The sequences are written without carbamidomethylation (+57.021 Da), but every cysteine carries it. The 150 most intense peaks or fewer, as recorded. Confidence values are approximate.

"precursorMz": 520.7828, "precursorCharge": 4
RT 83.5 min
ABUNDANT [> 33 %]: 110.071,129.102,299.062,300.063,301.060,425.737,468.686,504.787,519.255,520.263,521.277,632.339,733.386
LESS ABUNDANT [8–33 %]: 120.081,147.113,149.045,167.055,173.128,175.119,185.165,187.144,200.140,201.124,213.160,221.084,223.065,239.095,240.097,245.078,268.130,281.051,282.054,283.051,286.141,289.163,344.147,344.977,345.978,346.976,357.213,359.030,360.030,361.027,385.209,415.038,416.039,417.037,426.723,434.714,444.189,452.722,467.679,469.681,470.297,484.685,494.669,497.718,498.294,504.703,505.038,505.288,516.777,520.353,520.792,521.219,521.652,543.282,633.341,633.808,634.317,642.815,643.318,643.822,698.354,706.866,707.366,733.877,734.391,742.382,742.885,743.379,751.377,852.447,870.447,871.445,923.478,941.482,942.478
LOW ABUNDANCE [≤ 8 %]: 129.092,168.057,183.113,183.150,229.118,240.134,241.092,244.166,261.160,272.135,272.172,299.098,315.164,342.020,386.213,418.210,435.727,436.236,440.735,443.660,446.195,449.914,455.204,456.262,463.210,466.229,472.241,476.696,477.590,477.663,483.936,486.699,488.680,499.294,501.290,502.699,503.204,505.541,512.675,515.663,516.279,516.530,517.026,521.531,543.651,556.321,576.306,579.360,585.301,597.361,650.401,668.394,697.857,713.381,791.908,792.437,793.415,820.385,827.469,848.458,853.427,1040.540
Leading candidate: (+27.99)-KEVIVAKDEVAHTLTENR
Match confidence: 0.25
Alternative assignments: K(+27.99)EVIVAKDEVAHTLTENR (0.20)
The doubt is over which residue is modified.
Fragment matches, assuming the first: imm(H) (110.071) | a1 (129.102) | y1 (175.119) | b2-18 (268.130) | y2-17 (272.135) | b2 (286.141) | y2 (289.163) | internal DEV (344.147) | a3 (357.213) | b3 (385.209) | b3 iso1 (386.213) | y3 (418.210) | y7-18^2 (426.723) | y7^2 (435.727) | b12^3 (449.914) | b8^2 (456.262) | a4 (470.297) | internal KDEV (472.241) | b4 (498.294) | b4 iso1 (499.294) | parent-18^4 (516.279) | parent-17^4 (516.530) | parent-17^4 iso1 (516.777) | parent-17^4 iso2 (517.026) | y10^2 (585.301) | b5 (597.361) | y5 (632.339) | y5 iso1 (633.341) | y11-18^2 (633.808) | y11^2 (642.815) | y11^2 iso1 (643.318) | y11^2 iso2 (643.822) | b6 (668.394) | y12-18^2 (697.857) | y12-17^2 (698.354) | y12^2 (706.866) | y12^2 iso1 (707.366) | y6 (733.386) | y6 iso1 (734.391) | y13^2 (742.382) | y13^2 iso1 (742.885) | y14^2 (791.908) | y15^2 (848.458) | y7-17 (853.427) | y7 (870.447) | y7 iso1 (871.445) | y8-18 (923.478) | y8 (941.482) | y8 iso1 (942.478)

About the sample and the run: Source organism: Homo sapiens. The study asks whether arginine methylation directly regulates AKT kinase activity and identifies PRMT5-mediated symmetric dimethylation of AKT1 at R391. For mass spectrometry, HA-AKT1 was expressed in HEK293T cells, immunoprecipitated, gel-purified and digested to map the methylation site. Protein digestion was performed with trypsin. Mass spectrometer: Orbitrap Fusion Lumos. Fragmentation method: HCD.